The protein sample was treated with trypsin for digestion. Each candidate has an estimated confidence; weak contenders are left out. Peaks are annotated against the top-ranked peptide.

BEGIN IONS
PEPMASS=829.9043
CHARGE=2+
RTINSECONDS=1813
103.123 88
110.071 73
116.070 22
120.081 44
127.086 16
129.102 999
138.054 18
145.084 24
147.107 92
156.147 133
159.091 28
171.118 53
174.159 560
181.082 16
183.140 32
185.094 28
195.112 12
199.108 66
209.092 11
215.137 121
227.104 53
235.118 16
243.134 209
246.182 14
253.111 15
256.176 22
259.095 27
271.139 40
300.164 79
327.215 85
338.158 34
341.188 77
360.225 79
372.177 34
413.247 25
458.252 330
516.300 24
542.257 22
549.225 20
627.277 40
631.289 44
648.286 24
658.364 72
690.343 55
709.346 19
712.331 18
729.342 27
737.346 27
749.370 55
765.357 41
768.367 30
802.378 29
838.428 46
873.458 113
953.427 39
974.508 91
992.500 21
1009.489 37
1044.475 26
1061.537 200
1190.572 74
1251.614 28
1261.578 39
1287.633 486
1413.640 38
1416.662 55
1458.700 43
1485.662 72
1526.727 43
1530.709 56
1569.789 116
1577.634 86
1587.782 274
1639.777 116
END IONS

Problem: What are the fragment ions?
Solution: 458.252 [y3+] | 658.364 [y5+] | 873.458 [y7+] | 974.508 [y8+] | 1061.537 [y9+] | 1190.572 [y10+] | 1287.633 [y11+] | 243.134 [b2+] | 372.177 [b3+] | 215.137 [a2+] | 159.091 [Imm-W]

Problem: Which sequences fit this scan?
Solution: LEEPESTSQSIPWR, 99%

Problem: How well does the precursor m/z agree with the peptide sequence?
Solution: The theoretical value, m/z 829.9047, yields a relative error of -0.4 ppm.

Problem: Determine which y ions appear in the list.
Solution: y3, y5, y7, y8, y9, y10 and y11.

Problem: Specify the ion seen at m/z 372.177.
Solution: The m/z 372.177 peak is b3+, meaning the first 3 residues (LEE), charge 1+.

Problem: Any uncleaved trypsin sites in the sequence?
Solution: None were missed.